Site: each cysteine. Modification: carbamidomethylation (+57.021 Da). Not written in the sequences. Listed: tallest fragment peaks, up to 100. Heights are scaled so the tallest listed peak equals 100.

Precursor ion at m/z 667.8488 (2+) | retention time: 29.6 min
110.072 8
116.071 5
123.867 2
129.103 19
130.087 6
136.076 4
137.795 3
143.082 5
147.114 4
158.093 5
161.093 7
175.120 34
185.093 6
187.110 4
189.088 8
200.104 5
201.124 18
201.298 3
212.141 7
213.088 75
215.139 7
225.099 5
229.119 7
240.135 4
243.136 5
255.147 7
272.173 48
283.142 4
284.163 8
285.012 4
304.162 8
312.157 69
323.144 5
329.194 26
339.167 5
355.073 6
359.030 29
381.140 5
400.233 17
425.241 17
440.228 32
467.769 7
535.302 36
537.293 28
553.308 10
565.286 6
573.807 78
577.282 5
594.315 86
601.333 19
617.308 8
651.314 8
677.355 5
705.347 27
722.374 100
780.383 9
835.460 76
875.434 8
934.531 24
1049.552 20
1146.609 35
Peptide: TSPDVIQGHQPR [secure]
Modified residues: none
Chemical formula: C56H91N19O19
Theoretical neutral mass: 1333.6739 Da
Mass error: +6.9 ppm
Explained intensity: 69%
Bond coverage: 10 of 11
Protein match: Ubiquitin-conjugating enzyme E2 J1 (UBE2J1, Q9Y385)
Organism: Homo sapiens
Measured neutral mass: 1333.683 Da
Matched peaks: immonium H at 110.072, y1-NH3 at 158.093, a2 at 161.093, y1 at 175.120, int. SP at 185.093, b2 at 189.088, int. PD at 213.088, y2-NH3 at 255.147, y2 at 272.173, int. PDV at 312.157, y3 at 400.233, int. PDVI at 425.241, y8^2+ at 467.769, y4 at 537.293, y10^2+ at 573.807, y5-NH3 at 577.282, y5 at 594.315, y6-NH3 at 705.347, y6 at 722.374, y7 at 835.460, y8 at 934.531, y9 at 1049.552, y10 at 1146.609

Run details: Source organism: Homo sapiens. The fragments were produced by HCD.